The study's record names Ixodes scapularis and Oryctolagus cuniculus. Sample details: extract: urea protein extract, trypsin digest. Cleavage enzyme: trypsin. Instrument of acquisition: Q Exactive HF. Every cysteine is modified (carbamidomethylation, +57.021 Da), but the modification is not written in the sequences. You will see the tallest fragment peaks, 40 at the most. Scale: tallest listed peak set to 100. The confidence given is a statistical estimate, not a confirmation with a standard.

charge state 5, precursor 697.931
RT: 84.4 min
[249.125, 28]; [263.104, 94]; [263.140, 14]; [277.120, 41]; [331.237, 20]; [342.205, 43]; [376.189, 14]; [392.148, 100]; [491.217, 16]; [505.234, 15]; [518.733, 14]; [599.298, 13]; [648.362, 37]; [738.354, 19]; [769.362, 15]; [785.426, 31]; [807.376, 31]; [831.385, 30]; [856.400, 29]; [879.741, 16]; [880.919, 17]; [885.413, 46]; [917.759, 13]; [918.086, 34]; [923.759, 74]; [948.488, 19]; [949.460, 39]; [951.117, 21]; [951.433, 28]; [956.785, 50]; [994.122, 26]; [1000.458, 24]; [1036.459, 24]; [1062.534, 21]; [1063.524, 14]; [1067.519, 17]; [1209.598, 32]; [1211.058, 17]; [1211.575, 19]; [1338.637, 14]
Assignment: IIDFEVDSFNGDHVHVGEHEFNYHSTEALK (confidence 99%)
Theoretical neutral mass: 3484.5960 Da | Explained intensity: 76% | Residues whose order the peaks leave open: I1-D3, F4-E5, G11-D12, H13-V14, G17-E18, S25-E27, A28-K30
Peak annotations:
- internal FE-28, 249.125
- internal DF, 263.104
- internal FE, 277.120
- y3, 331.237
- b3, 342.205
- internal IDF, 376.189
- internal DFE, 392.148
- internal DFEV, 491.217
- internal IDFE, 505.234
- y6, 648.362
- y12^2, 738.354
- y20^3, 769.362
- y7, 785.426
- y21^3, 807.376
- y14^2, 831.385
- y22^3, 856.400
- y15^2, 880.919
- y23^3, 885.413
- y24^3, 923.759
- y8, 948.488
- y16^2, 949.460
- y25^3, 956.785
- y9, 1062.534
- y18^2, 1067.519
- y10, 1209.598
- y11, 1338.637